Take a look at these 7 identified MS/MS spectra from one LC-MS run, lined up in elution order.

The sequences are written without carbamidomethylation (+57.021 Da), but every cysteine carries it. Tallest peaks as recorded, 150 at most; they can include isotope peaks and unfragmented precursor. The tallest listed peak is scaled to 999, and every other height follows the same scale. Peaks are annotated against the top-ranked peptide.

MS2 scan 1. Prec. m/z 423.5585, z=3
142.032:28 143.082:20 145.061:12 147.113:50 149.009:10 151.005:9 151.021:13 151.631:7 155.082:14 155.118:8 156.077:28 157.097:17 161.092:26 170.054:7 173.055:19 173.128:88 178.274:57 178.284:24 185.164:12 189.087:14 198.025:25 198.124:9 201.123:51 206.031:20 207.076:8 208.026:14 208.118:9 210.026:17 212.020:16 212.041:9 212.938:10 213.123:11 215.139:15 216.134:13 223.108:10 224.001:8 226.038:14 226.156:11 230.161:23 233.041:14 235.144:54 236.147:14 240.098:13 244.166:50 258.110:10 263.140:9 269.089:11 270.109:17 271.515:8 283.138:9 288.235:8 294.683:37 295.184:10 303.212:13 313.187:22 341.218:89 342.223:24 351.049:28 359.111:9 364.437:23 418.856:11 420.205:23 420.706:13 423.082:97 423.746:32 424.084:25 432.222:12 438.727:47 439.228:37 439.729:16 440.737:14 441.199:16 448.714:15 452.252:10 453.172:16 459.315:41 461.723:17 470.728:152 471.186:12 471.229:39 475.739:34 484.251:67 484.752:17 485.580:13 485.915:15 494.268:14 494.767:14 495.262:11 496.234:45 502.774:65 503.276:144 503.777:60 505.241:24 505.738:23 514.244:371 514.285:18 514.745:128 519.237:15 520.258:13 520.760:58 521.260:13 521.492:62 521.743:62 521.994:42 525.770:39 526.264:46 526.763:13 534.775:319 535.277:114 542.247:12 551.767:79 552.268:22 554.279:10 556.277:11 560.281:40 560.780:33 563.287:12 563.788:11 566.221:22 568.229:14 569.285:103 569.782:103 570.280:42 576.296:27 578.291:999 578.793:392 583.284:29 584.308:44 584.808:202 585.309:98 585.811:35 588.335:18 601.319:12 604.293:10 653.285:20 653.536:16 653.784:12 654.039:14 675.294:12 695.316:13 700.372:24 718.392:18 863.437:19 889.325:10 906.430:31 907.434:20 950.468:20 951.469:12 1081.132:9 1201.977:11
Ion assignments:
ion	m/z
y(1) +K	147.113
y(2) +R	303.212
y(3) +R	459.315
y(3)(2+)	230.161
y(4)(2+) +E	294.683
y(7)(2+) +SYE	484.251
y(8)(2+) +T	534.775
y(9)(2+) +S	578.291
b(2) +IS	201.123
y(5)-NH3	700.372
y(6)-NH3	863.437
y(6)-NH3(2+)	432.222
y(7)-NH3	950.468
y(7)-NH3(2+)	475.739
y(8)-H2O(2+)	525.770
y(8)-NH3(2+)	526.264
y(9)-H2O(2+)	569.285
a(2)	173.128
internal ST-CO	161.092
internal ST	189.087
y(4)(2+) M+1	295.184
y(7)(2+) M+1	484.752
y(8)-NH3(2+) M+1	526.763
y(8)(2+) M+1	535.277
y(9)-H2O(2+) M+1	569.782
y(9)-H2O(2+) M+2	570.280
y(9)(2+) M+1	578.793
y(7)-NH3 M+1	951.469
ID: ISTSYEERRK (almost certain)
Modifications: none
Mass error: +1.3 ppm
Bonds covered: 7 of 9

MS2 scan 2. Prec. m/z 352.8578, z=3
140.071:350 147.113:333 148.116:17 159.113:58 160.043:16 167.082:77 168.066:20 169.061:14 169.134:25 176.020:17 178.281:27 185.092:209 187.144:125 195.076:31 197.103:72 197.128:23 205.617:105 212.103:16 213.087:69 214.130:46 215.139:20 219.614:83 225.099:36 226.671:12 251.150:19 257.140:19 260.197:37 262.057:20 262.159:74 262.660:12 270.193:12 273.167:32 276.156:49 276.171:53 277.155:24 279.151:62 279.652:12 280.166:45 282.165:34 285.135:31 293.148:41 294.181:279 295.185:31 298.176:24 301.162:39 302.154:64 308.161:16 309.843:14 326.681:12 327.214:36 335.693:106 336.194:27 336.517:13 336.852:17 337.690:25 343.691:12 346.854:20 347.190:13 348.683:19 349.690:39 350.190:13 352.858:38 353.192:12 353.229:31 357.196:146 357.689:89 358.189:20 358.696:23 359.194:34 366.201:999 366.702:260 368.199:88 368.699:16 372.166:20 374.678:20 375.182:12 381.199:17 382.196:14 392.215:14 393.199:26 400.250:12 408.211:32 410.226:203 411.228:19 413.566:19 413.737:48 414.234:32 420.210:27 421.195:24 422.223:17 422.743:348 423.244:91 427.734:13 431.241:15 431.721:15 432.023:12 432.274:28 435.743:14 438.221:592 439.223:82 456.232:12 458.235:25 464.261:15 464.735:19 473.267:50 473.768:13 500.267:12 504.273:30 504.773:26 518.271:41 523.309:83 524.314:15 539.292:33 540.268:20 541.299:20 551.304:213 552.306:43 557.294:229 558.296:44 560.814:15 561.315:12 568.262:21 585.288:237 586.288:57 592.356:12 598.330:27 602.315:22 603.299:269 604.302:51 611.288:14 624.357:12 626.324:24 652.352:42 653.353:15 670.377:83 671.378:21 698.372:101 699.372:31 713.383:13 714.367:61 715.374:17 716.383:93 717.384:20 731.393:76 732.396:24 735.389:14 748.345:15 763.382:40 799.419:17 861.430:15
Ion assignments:
ion	m/z
y(1) +K	147.113
y(2) +F	294.181
y(3) +H	431.241
y(4) +S	518.271
y(5)(2+) +R	337.690
y(6) +G	731.393
y(6)(2+)	366.201
y(7)(2+) +I	422.743
y(7)(3+)	282.165
y(8)(2+) +T	473.267
b(2) +(pyro)-QT	213.087
b(5) +IGR	539.292
b(6) +S	626.324
b(7) +H	763.382
b(7)(2+)	382.196
y(2)-H2O	276.171
y(2)-NH3	277.155
y(4)-H2O	500.267
y(6)-H2O	713.383
y(6)-NH3	714.367
y(6)-H2O(2+)	357.196
y(6)-NH3(2+)	357.689
y(7)-H2O(2+)	413.737
y(8)-H2O(2+)	464.261
b(2)-H2O	195.076
b(3)-H2O	308.161
a(2)	185.092
a(3)	298.176
a(6)	598.330
a(7)	735.389
precursor-H2O(3+)	346.854
precursor(3+)	352.858
internal GRS	301.162
internal IGR	327.214
internal SHF	372.166
internal RSH	381.199
internal GRSH	438.221
y(1) M+1	148.116
y(2) M+1	295.185
precursor-H2O(3+) M+1	347.190
precursor(3+) M+1	353.192
y(6)-NH3(2+) M+1	358.189
y(6)(2+) M+1	366.702
y(7)(2+) M+1	423.244
internal GRSH M+1	439.223
y(8)(2+) M+1	473.768
y(6)-NH3 M+1	715.374
y(6) M+1	732.396
ID: (pyro)-QTIGRSHFK (almost certain)
Modifications: cyclisation to pyroglutamate on the N-terminus
Mass error: +0.3 ppm
Bonds covered: 8 of 8

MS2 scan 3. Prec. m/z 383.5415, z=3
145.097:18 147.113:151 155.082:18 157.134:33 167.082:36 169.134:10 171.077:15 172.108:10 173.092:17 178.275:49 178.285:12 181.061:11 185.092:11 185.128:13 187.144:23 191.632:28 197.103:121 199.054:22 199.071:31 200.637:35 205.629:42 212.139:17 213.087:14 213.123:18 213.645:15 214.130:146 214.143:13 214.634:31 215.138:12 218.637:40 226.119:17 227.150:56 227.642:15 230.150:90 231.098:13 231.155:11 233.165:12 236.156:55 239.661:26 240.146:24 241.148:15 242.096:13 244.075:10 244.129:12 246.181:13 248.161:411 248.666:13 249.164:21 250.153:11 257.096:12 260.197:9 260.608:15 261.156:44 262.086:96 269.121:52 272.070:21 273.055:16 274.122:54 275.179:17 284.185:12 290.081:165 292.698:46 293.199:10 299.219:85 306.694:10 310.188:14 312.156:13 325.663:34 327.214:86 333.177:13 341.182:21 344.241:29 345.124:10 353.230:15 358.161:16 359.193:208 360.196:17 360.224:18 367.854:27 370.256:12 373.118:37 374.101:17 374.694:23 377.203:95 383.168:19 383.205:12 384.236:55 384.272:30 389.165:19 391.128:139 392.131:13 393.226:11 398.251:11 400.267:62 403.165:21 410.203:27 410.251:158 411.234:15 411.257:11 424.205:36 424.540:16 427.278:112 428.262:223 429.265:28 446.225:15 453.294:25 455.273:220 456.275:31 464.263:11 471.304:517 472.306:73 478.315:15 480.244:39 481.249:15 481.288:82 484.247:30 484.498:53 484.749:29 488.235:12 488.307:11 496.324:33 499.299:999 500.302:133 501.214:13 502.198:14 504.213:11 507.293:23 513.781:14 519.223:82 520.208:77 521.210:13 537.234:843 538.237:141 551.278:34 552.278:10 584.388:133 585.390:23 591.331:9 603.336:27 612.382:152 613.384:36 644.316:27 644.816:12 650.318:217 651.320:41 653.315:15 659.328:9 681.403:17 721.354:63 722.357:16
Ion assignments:
ion	m/z
y(1) +K	147.113
y(2) +T	248.161
y(3) +E	377.203
y(4) +C	537.234
y(4)(2+)	269.121
y(5) +L	650.318
y(5)(2+)	325.663
y(6) +A	721.354
b(2) +GR	214.130
b(3) +I	327.214
b(4) +T	428.262
b(4)(2+)	214.634
b(5) +A	499.299
b(5)(2+)	250.153
b(6) +L	612.382
b(6)(2+)	306.694
y(2)-H2O	230.150
y(3)-H2O	359.193
y(4)-H2O	519.223
y(4)-NH3	520.208
y(4)-NH3(2+)	260.608
b(2)-NH3	197.103
b(3)-NH3	310.188
b(4)-H2O	410.251
b(4)-NH3	411.234
b(4)-H2O(2+)	205.629
b(5)-H2O	481.288
a(3)	299.219
a(4)	400.267
a(5)	471.304
a(6)	584.388
internal TA-CO	145.097
internal TA-H2O	155.082
internal AL-CO	157.134
internal TA	173.092
internal AL	185.128
internal IT-CO	187.144
internal ET-H2O	213.087
internal IT	215.138
internal ET	231.098
internal CE-CO	262.086
internal CE-H2O	272.070
internal LC	274.122
internal CE	290.081
internal CET-H2O	373.118
internal CET	391.128
internal LCE	403.165
internal LCET	504.213
y(2)-H2O M+1	231.155
y(2) M+1	249.164
y(3)-H2O M+1	360.196
internal CET M+1	392.131
b(4)-H2O M+1	411.257
b(4) M+1	429.265
a(5) M+1	472.306
b(5) M+1	500.302
y(4)-NH3 M+1	521.210
y(4) M+1	538.237
a(6) M+1	585.390
b(6) M+1	613.384
y(5) M+1	651.320
y(6) M+1	722.357
ID: GRITALCETK (almost certain)
Modifications: only the fixed ones
Mass error: +0.6 ppm
Bonds covered: 8 of 9
Organism: Homo sapiens

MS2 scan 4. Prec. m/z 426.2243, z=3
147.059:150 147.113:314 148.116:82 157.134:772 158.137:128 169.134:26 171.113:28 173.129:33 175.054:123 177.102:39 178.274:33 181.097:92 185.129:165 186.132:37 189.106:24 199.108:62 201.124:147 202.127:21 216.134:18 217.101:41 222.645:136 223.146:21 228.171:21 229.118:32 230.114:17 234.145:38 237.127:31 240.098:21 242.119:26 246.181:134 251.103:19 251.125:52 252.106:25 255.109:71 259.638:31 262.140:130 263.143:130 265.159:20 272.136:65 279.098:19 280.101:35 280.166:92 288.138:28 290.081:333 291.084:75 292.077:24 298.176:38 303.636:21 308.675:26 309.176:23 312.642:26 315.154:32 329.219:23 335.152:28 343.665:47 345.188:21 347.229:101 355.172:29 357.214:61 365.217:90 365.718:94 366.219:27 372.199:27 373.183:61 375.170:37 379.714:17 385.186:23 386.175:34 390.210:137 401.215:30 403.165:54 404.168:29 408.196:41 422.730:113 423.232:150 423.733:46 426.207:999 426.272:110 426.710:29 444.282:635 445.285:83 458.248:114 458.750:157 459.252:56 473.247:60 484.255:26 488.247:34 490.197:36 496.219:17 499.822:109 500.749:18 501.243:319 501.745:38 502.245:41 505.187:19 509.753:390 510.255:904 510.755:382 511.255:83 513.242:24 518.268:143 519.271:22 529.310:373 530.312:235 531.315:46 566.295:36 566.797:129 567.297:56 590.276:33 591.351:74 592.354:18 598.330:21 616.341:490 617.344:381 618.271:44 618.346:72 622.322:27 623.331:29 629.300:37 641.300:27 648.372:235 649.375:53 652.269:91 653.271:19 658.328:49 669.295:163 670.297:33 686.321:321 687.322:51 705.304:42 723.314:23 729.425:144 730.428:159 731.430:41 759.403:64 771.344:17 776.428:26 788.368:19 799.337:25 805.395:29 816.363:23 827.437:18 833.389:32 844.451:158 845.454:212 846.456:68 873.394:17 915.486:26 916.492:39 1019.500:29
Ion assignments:
ion	m/z
y(1) +K	147.113
y(2) +V	246.181
y(3) +T	347.229
y(4) +P	444.282
y(4)(2+)	222.645
y(5) +F	591.351
y(6) +G	648.372
y(7) +Q	776.428
b(2) +DR	272.136
b(3) +T	373.183
b(4) +Q	501.243
b(4)(2+)	251.125
b(5) +Q	629.300
b(5)(2+)	315.154
b(6) +G	686.321
b(6)(2+)	343.665
b(7) +F	833.389
y(2)-H2O	228.171
y(3)-H2O	329.219
y(4)-H2O	426.272
y(7)-NH3	759.403
y(7)-H2O(2+)	379.714
b(2)-NH3	255.109
b(3)-H2O	355.172
b(4)-H2O(2+)	242.119
b(6)-NH3	669.295
b(6)-NH3(2+)	335.152
b(7)-NH3	816.363
b(7)-H2O(2+)	408.196
a(3)	345.188
a(4)	473.247
a(6)	658.328
a(7)	805.395
internal PTV-H2O	280.166
internal PTV	298.176
y(1) M+1	148.116
y(4)(2+) M+1	223.146
y(4) M+1	445.285
b(4) M+1	502.245
y(5) M+1	592.354
y(6) M+1	649.375
b(6)-NH3 M+1	670.297
b(6) M+1	687.322
ID: DRTQQGFPTVK (highly likely)
Modifications: none
Mass error: -4.8 ppm
Bonds covered: 9 of 10

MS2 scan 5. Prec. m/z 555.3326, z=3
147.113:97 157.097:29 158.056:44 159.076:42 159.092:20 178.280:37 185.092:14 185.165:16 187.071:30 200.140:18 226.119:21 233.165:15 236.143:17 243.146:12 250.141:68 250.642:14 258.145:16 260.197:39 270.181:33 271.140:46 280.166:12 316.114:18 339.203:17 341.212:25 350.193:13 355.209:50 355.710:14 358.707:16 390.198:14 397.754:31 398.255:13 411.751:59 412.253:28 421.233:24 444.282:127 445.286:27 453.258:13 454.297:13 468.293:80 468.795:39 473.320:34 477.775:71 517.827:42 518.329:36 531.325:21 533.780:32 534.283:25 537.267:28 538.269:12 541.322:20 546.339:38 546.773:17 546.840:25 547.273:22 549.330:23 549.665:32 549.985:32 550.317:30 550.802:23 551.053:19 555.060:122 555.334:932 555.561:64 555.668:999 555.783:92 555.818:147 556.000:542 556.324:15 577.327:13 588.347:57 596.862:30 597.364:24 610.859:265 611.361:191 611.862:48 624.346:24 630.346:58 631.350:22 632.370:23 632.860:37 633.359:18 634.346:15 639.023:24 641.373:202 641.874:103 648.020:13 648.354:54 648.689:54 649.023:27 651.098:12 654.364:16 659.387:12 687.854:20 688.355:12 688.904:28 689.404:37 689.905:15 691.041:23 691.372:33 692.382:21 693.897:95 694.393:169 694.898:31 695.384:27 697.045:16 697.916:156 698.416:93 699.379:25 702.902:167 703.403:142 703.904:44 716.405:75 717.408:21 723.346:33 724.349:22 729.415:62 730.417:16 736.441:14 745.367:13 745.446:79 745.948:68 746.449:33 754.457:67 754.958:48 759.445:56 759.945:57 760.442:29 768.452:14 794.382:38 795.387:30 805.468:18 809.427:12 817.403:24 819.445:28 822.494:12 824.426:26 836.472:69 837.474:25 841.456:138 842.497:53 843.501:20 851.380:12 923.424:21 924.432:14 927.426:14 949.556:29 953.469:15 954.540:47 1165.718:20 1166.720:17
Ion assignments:
ion	m/z
y(1) +K	147.113
y(2) +I	260.197
y(4) +PS	444.282
y(6) +GE	630.346
y(7) +V	729.415
y(8) +L	842.497
y(11) +PLI	1165.718
b(4)(2+)	250.141
b(6)(2+) +PL	355.209
b(7) +I	822.494
b(7)(2+)	411.751
b(8)(2+) +L	468.293
b(9)(2+) +V	517.827
b(10)(2+) +G	546.339
b(11)(2+) +E	610.859
b(12)(2+) +P	659.387
b(13)(2+) +S	702.902
b(14)(2+) +I	759.445
y(14)-H2O(2+)	745.446
b(7)-NH3	805.468
b(13)-H2O(2+)	693.897
b(13)-NH3(2+)	694.393
precursor-H2O(3+)	549.330
precursor(3+)	555.334
internal GE-CO	159.076
internal PS	185.092
internal GE	187.071
b(4)(2+) M+1	250.642
b(6)(2+) M+1	355.710
b(7)(2+) M+1	412.253
y(4) M+1	445.286
b(8)(2+) M+1	468.795
b(9)(2+) M+1	518.329
b(10)(2+) M+1	546.840
precursor-H2O(3+) M+1	549.665
precursor(3+) M+1	555.668
precursor(3+) M+2	556.000
b(11)(2+) M+1	611.361
b(11)(2+) M+2	611.862
y(6) M+1	631.350
b(13)-NH3(2+) M+1	694.898
b(13)(2+) M+1	703.403
b(13)(2+) M+2	703.904
y(7) M+1	730.417
y(14)-H2O(2+) M+1	745.948
y(14)-H2O(2+) M+2	746.449
b(14)(2+) M+1	759.945
b(14)(2+) M+2	760.442
y(8) M+1	843.501
y(11) M+1	1166.720
ID: RRGEPLILVGEPSIK (almost certain)
Modifications: none
Mass error: -1.3 ppm
Bonds covered: 10 of 14
Organism: Homo sapiens
Probable co-eluting peptide: GVIFYLRDK/2 at m/z 555.82, with b(2) 157.097, b(3) 270.181, y(4) 531.325, y(6) 841.456, y(7) 954.540

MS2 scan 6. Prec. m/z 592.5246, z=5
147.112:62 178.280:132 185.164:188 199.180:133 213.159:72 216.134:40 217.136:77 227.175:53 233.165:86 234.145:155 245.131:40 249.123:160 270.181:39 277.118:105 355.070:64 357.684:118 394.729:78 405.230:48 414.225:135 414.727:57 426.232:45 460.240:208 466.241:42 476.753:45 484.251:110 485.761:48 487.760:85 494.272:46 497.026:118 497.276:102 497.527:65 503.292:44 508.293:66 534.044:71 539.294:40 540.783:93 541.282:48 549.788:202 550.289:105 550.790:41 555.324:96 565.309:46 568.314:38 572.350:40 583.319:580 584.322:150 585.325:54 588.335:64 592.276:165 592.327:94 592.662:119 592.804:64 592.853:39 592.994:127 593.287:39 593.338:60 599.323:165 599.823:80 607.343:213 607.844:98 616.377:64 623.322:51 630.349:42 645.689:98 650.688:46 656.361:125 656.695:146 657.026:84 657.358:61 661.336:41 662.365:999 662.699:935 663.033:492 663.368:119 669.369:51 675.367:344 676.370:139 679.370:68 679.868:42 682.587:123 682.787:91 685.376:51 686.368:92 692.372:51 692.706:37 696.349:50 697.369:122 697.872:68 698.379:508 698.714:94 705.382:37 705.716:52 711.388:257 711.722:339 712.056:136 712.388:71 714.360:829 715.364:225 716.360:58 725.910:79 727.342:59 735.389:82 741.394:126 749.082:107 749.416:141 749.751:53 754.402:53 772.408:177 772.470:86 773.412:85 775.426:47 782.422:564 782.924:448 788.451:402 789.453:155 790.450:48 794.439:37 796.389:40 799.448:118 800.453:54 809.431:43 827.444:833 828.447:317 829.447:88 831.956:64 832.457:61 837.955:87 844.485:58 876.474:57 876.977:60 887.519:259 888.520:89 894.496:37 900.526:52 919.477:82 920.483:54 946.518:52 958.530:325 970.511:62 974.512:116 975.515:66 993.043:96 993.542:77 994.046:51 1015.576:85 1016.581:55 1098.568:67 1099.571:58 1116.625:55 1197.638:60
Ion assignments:
ion	m/z
y(1) +K	147.112
y(2) +S	234.145
y(4) +PE	460.240
y(5) +K	588.335
y(6) +S	675.367
y(7) +I	788.451
y(7)(2+)	394.729
y(8) +V	887.519
y(9) +Q	1015.576
y(9)(2+)	508.293
y(10) +T	1116.625
y(11)(2+) +P	607.343
y(11)(3+)	405.230
y(13)(2+) +GS	679.370
y(18)(2+)	993.043
y(18)(3+)	662.365
y(19)(3+) +F	711.388
y(20)(3+) +L	749.082
b(4)	484.251
b(5) +V	583.319
b(6) +M	714.360
b(6)(2+)	357.684
b(7) +L	827.444
b(7)(2+)	414.225
b(8) +F	974.512
b(8)(2+)	487.760
y(2)-H2O	216.134
b(4)-H2O	466.241
b(5)-H2O	565.309
b(6)-H2O	696.349
b(7)-H2O	809.431
a(5)	555.324
a(6)	686.368
a(7)	799.448
a(8)	946.518
internal VI-CO	185.164
internal VI	213.159
internal ML-CO	217.136
internal ML	245.131
internal PTQV	426.232
internal PFRNLG	685.376
b(7)(2+) M+1	414.727
b(5) M+1	584.322
b(5) M+2	585.325
y(11)(2+) M+1	607.844
y(18)(3+) M+1	662.699
y(18)(3+) M+2	663.033
y(18)(3+) M+3	663.368
y(6) M+1	676.370
y(13)(2+) M+1	679.868
y(19)(3+) M+1	711.722
y(19)(3+) M+2	712.056
y(19)(3+) M+3	712.388
b(6) M+1	715.364
b(6) M+2	716.360
y(20)(3+) M+1	749.416
y(20)(3+) M+2	749.751
y(7) M+1	789.453
y(7) M+2	790.450
a(7) M+1	800.453
b(7) M+1	828.447
b(7) M+2	829.447
y(8) M+1	888.520
b(8) M+1	975.515
y(18)(2+) M+1	993.542
y(18)(2+) M+2	994.046
y(9) M+1	1016.581
ID: ERPTVMLFPFRNLGSPTQVISKPESK (almost certain)
Modifications: none
Mass error: +2.3 ppm
Bonds covered: 16 of 25
Organism: Homo sapiens

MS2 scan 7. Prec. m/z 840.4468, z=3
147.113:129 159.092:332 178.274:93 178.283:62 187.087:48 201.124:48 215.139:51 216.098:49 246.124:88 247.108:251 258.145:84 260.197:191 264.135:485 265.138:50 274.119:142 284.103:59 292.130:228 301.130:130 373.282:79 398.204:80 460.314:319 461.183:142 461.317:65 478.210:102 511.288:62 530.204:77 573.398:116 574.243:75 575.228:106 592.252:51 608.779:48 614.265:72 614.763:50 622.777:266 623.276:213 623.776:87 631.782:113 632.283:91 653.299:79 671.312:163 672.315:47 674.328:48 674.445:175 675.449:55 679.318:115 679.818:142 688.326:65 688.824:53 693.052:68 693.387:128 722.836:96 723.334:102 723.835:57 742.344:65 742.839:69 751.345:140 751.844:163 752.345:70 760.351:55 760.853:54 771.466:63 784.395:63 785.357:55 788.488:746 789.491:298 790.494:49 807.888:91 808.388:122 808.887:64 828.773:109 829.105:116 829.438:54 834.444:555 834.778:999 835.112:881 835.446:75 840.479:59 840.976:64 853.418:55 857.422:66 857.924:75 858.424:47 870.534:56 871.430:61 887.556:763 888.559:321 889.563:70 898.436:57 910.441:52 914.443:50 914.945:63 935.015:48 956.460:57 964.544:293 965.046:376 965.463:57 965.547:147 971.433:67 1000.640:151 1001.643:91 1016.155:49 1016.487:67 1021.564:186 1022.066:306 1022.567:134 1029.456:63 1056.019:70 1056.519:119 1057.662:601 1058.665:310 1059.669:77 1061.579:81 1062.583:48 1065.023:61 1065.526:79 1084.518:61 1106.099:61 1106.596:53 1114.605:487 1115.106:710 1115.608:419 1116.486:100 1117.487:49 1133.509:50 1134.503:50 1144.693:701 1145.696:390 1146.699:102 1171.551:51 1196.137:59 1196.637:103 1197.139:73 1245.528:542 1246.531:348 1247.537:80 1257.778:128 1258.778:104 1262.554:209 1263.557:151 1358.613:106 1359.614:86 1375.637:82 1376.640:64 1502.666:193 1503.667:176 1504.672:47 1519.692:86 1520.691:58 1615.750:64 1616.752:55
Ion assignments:
ion	m/z
y(1) +K	147.113
y(2) +L	260.197
y(3) +I	373.282
y(4) +S	460.314
y(5) +I	573.398
y(6) +T	674.445
y(7) +N	788.488
y(8) +V	887.556
y(9) +L	1000.640
y(10) +G	1057.662
y(11) +S	1144.693
y(12) +L	1257.778
y(18)(2+)	964.544
y(19)(2+) +N	1021.564
y(20)(2+) +W	1114.605
y(21)(2+) +Y	1196.137
b(2) +QY	292.130
b(3) +W	478.210
b(4) +N	592.252
b(9)	1133.509
b(10) +E	1262.554
b(10)(2+)	631.782
b(11) +L	1375.637
b(11)(2+)	688.326
b(13) +SG	1519.692
b(13)(2+)	760.351
y(7)-NH3	771.466
y(8)-NH3	870.534
y(20)-NH3(2+)	1106.099
b(2)-H2O	274.119
b(3)-NH3	461.183
b(4)-H2O	574.243
b(4)-NH3	575.228
b(8)-NH3	1029.456
b(9)-NH3	1116.486
b(10)-NH3	1245.528
b(10)-H2O(2+)	622.777
b(11)-NH3	1358.613
b(11)-H2O(2+)	679.318
b(12)-H2O(2+)	722.836
b(13)-NH3	1502.666
b(13)-H2O(2+)	751.345
b(13)-NH3(2+)	751.844
b(14)-NH3	1615.750
b(14)-H2O(2+)	807.888
b(15)-H2O(2+)	857.422
b(16)-H2O(2+)	914.443
b(17)-NH3(2+)	965.463
b(19)-H2O(2+)	1065.023
a(2)	264.135
precursor-H2O(3+)	834.444
precursor-NH3(3+)	834.778
internal LS	201.124
internal TI	215.139
internal NT	216.098
internal LSG	258.145
internal WN	301.130
internal PRNSSE	671.312
W immonium	159.092
a(2) M+1	265.138
y(4) M+1	461.317
b(10)-H2O(2+) M+1	623.276
b(10)-H2O(2+) M+2	623.776
b(10)(2+) M+1	632.283
internal PRNSSE M+1	672.315
y(6) M+1	675.449
b(11)-H2O(2+) M+1	679.818
b(11)(2+) M+1	688.824
b(12)-H2O(2+) M+1	723.334
b(12)-H2O(2+) M+2	723.835
b(13)-NH3(2+) M+1	752.345
b(13)(2+) M+1	760.853
y(7) M+1	789.491
y(7) M+2	790.494
b(14)-H2O(2+) M+1	808.388
b(14)-H2O(2+) M+2	808.887
precursor-NH3(3+) M+1	835.112
precursor-NH3(3+) M+2	835.446
b(15)-H2O(2+) M+1	857.924
b(15)-H2O(2+) M+2	858.424
y(8) M+1	888.559
y(8) M+2	889.563
b(16)-H2O(2+) M+1	914.945
y(18)(2+) M+1	965.046
y(18)(2+) M+2	965.547
y(9) M+1	1001.643
y(19)(2+) M+1	1022.066
y(19)(2+) M+2	1022.567
y(10) M+1	1058.665
y(10) M+2	1059.669
b(19)-H2O(2+) M+1	1065.526
y(20)-NH3(2+) M+1	1106.596
y(20)(2+) M+1	1115.106
y(20)(2+) M+2	1115.608
b(9)-NH3 M+1	1117.487
b(9) M+1	1134.503
y(11) M+1	1145.696
y(11) M+2	1146.699
y(21)(2+) M+1	1196.637
y(21)(2+) M+2	1197.139
b(10)-NH3 M+1	1246.531
b(10)-NH3 M+2	1247.537
y(12) M+1	1258.778
b(10) M+1	1263.557
b(11)-NH3 M+1	1359.614
b(11) M+1	1376.640
b(13)-NH3 M+1	1503.667
b(13)-NH3 M+2	1504.672
b(13) M+1	1520.691
b(14)-NH3 M+1	1616.752
ID: QYWNPRNSSELSGLVNTISILK (almost certain)
Modifications: none
Mass error: +0.2 ppm
Bonds covered: 17 of 21
Organism: Homo sapiens

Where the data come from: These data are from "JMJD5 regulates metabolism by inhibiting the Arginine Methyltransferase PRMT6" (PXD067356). Species listed for the study: Homo sapiens and Mus musculus. The study asks how the dioxygenase JMJD5 acts on its targets and identifies arginine hydroxylation of ISY1, which then inhibits PRMT6. These runs analyse ISY1 in the presence of wild-type or catalytically dead JMJD5, in triplicate, presumably to detect the JMJD5-dependent hydroxylation. Sample conditions: genotype: JMJD5 wild type. The proteins were cleaved with trypsin. Instrument used: Orbitrap Fusion Lumos. Fragmentation used: HCD.